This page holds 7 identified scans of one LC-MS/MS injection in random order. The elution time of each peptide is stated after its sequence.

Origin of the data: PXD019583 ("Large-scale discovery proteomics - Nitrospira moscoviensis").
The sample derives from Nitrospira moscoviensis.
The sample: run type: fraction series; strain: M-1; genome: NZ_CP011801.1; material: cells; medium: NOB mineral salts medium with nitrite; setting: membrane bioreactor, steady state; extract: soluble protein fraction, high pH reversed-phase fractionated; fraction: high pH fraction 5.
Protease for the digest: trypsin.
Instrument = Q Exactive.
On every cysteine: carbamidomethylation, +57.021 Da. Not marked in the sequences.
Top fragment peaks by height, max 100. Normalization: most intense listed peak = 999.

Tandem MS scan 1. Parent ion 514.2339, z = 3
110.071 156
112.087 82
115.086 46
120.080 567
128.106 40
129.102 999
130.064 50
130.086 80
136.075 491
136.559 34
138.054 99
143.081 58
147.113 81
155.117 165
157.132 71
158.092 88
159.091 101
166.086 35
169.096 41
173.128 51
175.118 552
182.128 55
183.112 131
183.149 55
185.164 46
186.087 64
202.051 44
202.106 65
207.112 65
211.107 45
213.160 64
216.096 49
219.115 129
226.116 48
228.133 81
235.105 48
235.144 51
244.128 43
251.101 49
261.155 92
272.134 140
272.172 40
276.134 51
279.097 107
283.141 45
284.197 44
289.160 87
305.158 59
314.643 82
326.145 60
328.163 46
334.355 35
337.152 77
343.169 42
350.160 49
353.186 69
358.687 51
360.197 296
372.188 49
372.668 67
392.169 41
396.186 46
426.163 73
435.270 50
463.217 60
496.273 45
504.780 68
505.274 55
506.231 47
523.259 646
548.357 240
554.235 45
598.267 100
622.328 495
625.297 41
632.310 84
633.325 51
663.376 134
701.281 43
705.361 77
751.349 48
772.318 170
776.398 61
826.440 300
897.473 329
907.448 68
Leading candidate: M(ox)KDYFAM(ox)VYANR
Certainty: 98%
Labelled peaks:
* 175.118 = y1
* 289.160 = y2
* 360.197 = y3
* 523.259 = y4
* 622.328 = y5
* 276.134 = b2
* 158.092 = y1-NH3
* 272.134 = y2-NH3
* 343.169 = y3-NH3
* 506.231 = y4-NH3
* 705.361 = y6-CH4SO
* 776.398 = y7-CH4SO
* 426.163 = DYF internal
* 112.087 = immonium R-NH3
* 120.080 = immonium F
* 136.075 = immonium Y
Likely co-fragmented peptide: KAYDLLFR [z=2] - y3 435.270, y4 548.357, y5 663.376, y6 826.440, y7 897.473
Retention time: 47.9 min

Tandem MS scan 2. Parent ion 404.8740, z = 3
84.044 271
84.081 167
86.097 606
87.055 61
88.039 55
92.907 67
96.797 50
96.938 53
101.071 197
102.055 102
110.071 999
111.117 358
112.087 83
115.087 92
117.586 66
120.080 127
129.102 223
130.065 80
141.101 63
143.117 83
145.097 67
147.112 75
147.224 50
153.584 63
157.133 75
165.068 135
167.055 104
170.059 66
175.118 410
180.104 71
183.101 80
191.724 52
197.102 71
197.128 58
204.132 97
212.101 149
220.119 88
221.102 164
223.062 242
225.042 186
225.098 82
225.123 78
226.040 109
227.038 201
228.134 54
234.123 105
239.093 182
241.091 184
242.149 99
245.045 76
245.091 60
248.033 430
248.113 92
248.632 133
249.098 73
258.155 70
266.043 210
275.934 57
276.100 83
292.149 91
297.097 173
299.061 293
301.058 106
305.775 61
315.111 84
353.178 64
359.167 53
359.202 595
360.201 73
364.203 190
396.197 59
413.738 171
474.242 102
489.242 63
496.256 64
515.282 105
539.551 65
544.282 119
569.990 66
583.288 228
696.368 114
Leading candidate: M(ox)QIQLSHPSR
Certainty: 99%
Labelled peaks:
* 175.118 = y1
* 359.202 = y3
* 180.104 = y3++
* 496.256 = y4
* 248.632 = y4++
* 583.288 = y5
* 292.149 = y5++
* 696.368 = y6
* 276.100 = b2
* 212.101 = b2-CH4SO
* 84.044 = immonium Q-NH3
* 86.097 = immonium L/I
* 101.071 = immonium Q
* 110.071 = immonium H
* 112.087 = immonium R-NH3
Retention time: 18.4 min

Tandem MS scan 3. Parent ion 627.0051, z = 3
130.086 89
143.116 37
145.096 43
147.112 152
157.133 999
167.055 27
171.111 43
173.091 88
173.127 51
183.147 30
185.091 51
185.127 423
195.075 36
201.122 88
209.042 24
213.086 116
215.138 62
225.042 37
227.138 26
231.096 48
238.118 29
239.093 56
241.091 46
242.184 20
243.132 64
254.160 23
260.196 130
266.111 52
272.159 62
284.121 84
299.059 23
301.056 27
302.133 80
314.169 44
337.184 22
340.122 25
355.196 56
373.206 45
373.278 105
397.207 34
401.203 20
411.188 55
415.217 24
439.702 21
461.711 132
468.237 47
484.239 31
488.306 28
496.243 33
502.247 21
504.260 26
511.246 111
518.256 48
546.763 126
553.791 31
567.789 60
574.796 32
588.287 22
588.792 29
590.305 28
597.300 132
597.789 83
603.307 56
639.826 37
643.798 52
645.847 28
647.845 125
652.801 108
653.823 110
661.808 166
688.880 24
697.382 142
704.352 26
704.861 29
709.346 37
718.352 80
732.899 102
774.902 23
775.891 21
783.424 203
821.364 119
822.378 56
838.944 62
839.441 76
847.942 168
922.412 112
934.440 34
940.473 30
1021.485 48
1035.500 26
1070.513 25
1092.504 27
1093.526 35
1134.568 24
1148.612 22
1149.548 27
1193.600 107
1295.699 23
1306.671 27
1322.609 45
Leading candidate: ALETAVTPRPMSHDLIK
Certainty: 99%
Labelled peaks:
* 147.112 = y1
* 260.196 = y2
* 373.278 = y3
* 488.306 = y4
* 647.845 = y11++
* 697.382 = y12++
* 732.899 = y13++
* 847.942 = y15++
* 185.127 = b2
* 314.169 = b3
* 415.217 = b4
* 783.424 = b8
* 130.086 = y1-NH3
* 242.184 = y2-H2O
* 774.902 = y14-NH3++
* 838.944 = y15-H2O++
* 397.207 = b4-H2O
* 468.237 = b5-H2O
* 157.133 = a2
* 143.116 = AV-CO internal
* 145.096 = TA-CO internal
* 171.111 = AV internal
* 173.091 = TA internal
* 173.127 = VT-CO internal
* 201.122 = VT internal
* 213.086 = ET-H2O internal
* 215.138 = LE-CO internal
* 231.096 = ET internal
* 243.132 = LE internal
* 254.160 = PR internal
* 272.159 = TAV internal
* 284.121 = ETA-H2O internal
* 302.133 = ETA internal
* 340.122 = SHD internal
* 373.206 = TAVT internal
* 401.203 = ETAV internal
* 839.441 = y15-H2O++ isotope
Retention time: 44.4 min

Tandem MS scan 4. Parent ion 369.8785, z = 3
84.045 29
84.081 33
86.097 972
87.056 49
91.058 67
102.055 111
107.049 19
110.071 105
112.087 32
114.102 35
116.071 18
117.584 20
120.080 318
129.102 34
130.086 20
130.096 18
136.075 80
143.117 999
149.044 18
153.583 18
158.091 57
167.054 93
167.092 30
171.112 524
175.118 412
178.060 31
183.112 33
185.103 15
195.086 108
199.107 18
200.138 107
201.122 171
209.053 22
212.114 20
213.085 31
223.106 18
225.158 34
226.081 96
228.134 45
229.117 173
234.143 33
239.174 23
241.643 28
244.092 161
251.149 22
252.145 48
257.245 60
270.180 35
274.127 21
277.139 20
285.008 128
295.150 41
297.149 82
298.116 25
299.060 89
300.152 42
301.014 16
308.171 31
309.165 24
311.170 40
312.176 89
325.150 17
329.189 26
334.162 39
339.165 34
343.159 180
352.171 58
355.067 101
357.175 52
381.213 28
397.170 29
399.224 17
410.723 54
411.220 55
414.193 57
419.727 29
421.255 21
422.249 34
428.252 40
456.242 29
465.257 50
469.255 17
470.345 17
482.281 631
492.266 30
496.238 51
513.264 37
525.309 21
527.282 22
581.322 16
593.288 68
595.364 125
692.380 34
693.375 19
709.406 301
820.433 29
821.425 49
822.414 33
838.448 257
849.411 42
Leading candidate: VAVENILGHR
Certainty: 99%
Labelled peaks:
* 175.118 = y1
* 312.176 = y2
* 185.103 = y3++
* 482.281 = y4
* 241.643 = y4++
* 595.364 = y5
* 709.406 = y6
* 838.448 = y7
* 419.727 = y7++
* 171.112 = b2
* 270.180 = b3
* 399.224 = b4
* 513.264 = b5
* 158.091 = y1-NH3
* 295.150 = y2-NH3
* 352.171 = y3-NH3
* 465.257 = y4-NH3
* 692.380 = y6-NH3
* 820.433 = y7-H2O
* 821.425 = y7-NH3
* 410.723 = y7-H2O++
* 381.213 = b4-H2O
* 496.238 = b5-NH3
* 143.117 = a2
* 167.092 = GH-CO internal
* 195.086 = GH internal
* 200.138 = NI-CO internal
* 201.122 = VE-CO internal
* 226.081 = EN-H2O internal
* 228.134 = NI internal
* 229.117 = VE internal
* 244.092 = EN internal
* 300.152 = AVE internal
* 308.171 = LGH internal
* 325.150 = VEN-H2O internal
* 339.165 = ENI-H2O internal
* 343.159 = VEN internal
* 357.175 = ENI internal
* 414.193 = AVEN internal
* 421.255 = ILGH internal
* 456.242 = VENI internal
* 84.045 = immonium E-H2O
* 86.097 = immonium L/I
* 87.056 = immonium N
* 102.055 = immonium E
* 110.071 = immonium H
* 112.087 = immonium R-NH3
Retention time: 38.0 min

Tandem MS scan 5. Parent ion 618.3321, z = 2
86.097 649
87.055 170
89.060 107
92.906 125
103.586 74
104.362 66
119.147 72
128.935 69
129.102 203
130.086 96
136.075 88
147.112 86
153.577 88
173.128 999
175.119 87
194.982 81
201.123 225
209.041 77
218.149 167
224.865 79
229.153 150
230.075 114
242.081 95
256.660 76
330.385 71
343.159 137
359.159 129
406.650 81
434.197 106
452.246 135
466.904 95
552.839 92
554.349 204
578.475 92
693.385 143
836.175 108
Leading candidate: SLNDLIQAYAK
Certainty: 99%
Labelled peaks:
* 147.112 = y1
* 218.149 = y2
* 452.246 = y4
* 693.385 = y6
* 201.123 = b2
* 129.102 = y1-H2O
* 130.086 = y1-NH3
* 173.128 = a2
* 230.075 = ND internal
* 343.159 = LND internal
* 86.097 = immonium L/I
* 87.055 = immonium N
* 136.075 = immonium Y
Retention time: 77.9 min

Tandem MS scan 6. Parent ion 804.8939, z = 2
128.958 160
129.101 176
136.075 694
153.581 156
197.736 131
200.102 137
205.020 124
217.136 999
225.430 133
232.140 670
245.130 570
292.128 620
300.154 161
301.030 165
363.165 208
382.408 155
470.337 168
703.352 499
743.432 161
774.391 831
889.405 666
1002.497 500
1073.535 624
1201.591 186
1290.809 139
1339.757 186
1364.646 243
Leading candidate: MIYQALDAPMKDGR
Certainty: 99%
Labelled peaks:
* 232.140 = y2
* 703.352 = y6
* 774.391 = y7
* 889.405 = y8
* 1002.497 = y9
* 1073.535 = y10
* 1201.591 = y11
* 1364.646 = y12
* 245.130 = b2
* 217.136 = a2
* 200.102 = QA internal
* 292.128 = YQ internal
* 300.154 = ALD internal
* 363.165 = YQA internal
* 136.075 = immonium Y
Retention time: 49.7 min

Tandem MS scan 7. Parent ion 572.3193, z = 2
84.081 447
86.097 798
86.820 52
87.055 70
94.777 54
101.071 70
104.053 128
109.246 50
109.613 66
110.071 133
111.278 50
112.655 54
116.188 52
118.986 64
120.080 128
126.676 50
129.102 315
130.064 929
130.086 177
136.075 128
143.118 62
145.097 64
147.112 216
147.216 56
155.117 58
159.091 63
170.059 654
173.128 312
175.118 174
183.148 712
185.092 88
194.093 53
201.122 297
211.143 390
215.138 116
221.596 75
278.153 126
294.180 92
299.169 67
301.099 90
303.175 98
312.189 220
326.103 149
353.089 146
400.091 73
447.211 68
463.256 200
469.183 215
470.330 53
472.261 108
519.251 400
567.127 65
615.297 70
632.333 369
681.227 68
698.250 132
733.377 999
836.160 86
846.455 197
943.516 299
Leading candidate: LSPLTLSEAGR
Certainty: 99%
Labelled peaks:
* 175.118 = y1
* 303.175 = y3
* 519.251 = y5
* 632.333 = y6
* 733.377 = y7
* 846.455 = y8
* 943.516 = y9
* 472.261 = y9++
* 201.122 = b2
* 463.256 = y9-H2O++
* 173.128 = a2
* 294.180 = PLT-H2O internal
* 312.189 = PLT internal
* 86.097 = immonium L/I
Retention time: 49.4 min